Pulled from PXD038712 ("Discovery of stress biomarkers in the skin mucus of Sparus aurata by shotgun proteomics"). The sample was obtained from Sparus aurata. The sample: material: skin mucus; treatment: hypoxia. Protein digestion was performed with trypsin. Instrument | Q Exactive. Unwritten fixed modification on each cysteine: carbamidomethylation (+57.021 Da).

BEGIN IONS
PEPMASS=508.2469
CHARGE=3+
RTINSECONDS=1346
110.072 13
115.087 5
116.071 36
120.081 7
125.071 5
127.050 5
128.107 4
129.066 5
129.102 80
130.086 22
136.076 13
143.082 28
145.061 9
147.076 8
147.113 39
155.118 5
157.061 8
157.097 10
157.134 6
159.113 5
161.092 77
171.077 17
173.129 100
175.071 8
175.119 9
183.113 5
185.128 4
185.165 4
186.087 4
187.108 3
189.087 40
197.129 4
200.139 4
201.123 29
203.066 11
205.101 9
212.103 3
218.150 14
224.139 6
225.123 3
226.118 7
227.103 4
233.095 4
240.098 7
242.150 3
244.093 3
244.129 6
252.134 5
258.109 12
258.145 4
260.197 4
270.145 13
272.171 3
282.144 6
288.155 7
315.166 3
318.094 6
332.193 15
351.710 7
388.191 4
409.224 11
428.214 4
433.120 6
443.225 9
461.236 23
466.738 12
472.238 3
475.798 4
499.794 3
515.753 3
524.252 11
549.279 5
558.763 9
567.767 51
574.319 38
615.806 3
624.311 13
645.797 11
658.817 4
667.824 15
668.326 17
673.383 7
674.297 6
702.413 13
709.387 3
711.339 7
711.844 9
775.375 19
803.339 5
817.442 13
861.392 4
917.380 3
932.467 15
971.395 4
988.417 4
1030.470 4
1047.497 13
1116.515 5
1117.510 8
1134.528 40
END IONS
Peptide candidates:
* TSSLSDDDKLENAK, firm
Mods: none | Formula: C61H103N17O28 | Calculated mass: 1521.7158 Da | Precursor mass error: +2.0 ppm | Protein: Plastin-3 (PLS3, A0A671X3I5) | Precursor neutral mass: 1521.719 Da | Order not fixed by the main ion series: none
Interpreted peaks: {"y1-H2O+": 129.102, "a2+": 161.092, "y10++": 567.767, "b2+": 189.087, "y10+": 1134.528, "y1+": 147.113, "y5+": 574.319, "y2-NH3+": 201.123, "y4+": 461.236, "y1-NH3+": 130.086, "y12++ isotope": 668.326, "b2-H2O+": 171.077, "y8+": 932.467, "y12++": 667.824, "y3+": 332.193, "y2+": 218.150, "y9+": 1047.497, "y11++": 624.311, "internal SSL-H2O": 270.145, "y6+": 702.413, "y7+": 817.442, "b3-H2O+": 258.109, "y8++": 466.738, "internal SD": 203.066, "y7++": 409.224, "y9++": 524.252, "y13++ isotope": 711.844, "y10-H2O++": 558.763, "y4-H2O+": 443.225, "internal SS-CO": 147.076, "y10-NH3+": 1117.510, "internal SS-H2O": 157.061, "internal SS": 175.071, "y13++": 711.339, "internal SSL": 288.155, "y6++": 351.710, "internal SDDD": 433.120, "internal DK": 244.129, "internal SDD": 318.094, "y10-H2O+": 1116.515, "internal NA": 186.087, "y2-H2O+": 200.139, "y9-NH3+": 1030.470, "internal LENA": 428.214, "y12-H2O++": 658.817, "y3-NH3+": 315.166, "internal EN": 244.093, "internal DDKL": 472.238}